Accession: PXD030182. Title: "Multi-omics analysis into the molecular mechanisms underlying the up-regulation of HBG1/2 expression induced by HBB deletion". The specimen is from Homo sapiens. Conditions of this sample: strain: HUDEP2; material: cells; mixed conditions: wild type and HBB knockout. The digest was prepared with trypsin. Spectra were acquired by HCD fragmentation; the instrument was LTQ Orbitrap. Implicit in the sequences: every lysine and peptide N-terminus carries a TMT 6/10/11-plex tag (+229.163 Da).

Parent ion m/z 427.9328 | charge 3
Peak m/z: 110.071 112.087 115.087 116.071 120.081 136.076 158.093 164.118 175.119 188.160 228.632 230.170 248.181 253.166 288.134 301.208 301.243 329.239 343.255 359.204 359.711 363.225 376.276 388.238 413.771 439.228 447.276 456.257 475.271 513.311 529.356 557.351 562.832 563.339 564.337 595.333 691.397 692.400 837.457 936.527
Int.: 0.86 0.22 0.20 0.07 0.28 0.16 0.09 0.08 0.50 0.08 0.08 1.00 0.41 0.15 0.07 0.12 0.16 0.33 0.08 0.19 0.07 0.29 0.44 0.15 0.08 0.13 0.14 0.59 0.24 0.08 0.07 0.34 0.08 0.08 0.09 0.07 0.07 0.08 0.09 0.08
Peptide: VVELRPPSR (0.99)
Precursor mass error: -0.1 ppm | Share of listed intensity explained: 51% | Backbone bonds with an ion: 5 of 8 | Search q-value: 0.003 | Source protein: PHD and RING finger domain-containing protein 1 (PHRF1, Q9P1Y6) | Organism: Homo sapiens | Observed mass: 1280.777 Da | Residues whose order the peaks leave open: V2-E3, L4-R5, P7-S8
Fragment assignments: 112.087: imm. R-NH3 | 158.093: y1-NH3 | 175.119: y1 | 228.632: y4++ | 230.170: intact tag | 301.243: a1 | 329.239: b1 | 359.204: y3 | 363.225: y6++ | 413.771: b5++ | 439.228: y4-NH3 | 456.257: y4 | 529.356: a3 | 557.351: b3 | 595.333: y5-NH3 | 837.457: y7-NH3 | 936.527: y8-NH3